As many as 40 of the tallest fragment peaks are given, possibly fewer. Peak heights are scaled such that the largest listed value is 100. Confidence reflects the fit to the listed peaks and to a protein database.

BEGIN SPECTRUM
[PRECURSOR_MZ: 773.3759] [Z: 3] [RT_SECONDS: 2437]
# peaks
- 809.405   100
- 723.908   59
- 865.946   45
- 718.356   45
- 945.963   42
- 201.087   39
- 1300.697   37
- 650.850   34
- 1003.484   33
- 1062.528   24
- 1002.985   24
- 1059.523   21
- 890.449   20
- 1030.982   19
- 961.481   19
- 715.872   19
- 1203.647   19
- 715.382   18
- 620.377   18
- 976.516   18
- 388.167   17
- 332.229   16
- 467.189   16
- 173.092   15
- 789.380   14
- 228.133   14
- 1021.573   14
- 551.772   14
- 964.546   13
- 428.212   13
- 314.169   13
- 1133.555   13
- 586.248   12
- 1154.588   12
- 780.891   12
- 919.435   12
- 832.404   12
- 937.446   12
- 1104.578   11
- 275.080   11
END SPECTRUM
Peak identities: 173.092 is a2, 201.087 is b2, 228.133 is internal LN, 275.080 is internal NC[+57.0215], 314.169 is b3, 332.229 is y3, 388.167 is internal LNC[+57.0215], 428.212 is b4, 650.850 is y12++, 715.382 is y13++, 780.891 is y14++, 809.405 is y15++, 865.946 is y16++, 937.446 is y17-NH3++, 945.963 is y17++, 976.516 is y9, 1002.985 is y18++, 1003.484 is y18++ isotope, 1059.523 is y19++, 1104.578 is y10, 1203.647 is y11, 1300.697 is y12
Assignment: AELNC[+57.0215]LGMEPVQTANSRN[+0.9840]GKK
Conf.: high, 90%
Other candidates: nothing close
Molecular formula: C94H160N30O34S2; Precursor mass error: -4.1 ppm; Cleavages seen: 12 of 20; Source protein: Chromodomain-helicase-DNA-binding protein 8 (CHD8, Q9HCK8); Location: 2374-2394; Protein's organism: Homo sapiens; Measured neutral mass: 2317.106 Da; Order not shown by the fragments: A1-E2, T13-N18, G19-K21

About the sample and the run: Origin (species): Homo sapiens. Sample conditions: strain: U2OS; treatment: hydroxyurea; time: 24 h; extract: His10-SUMO-2 conjugate purification (denaturing). Enzymatic digestion was performed using trypsin. Spectra were acquired by HCD fragmentation.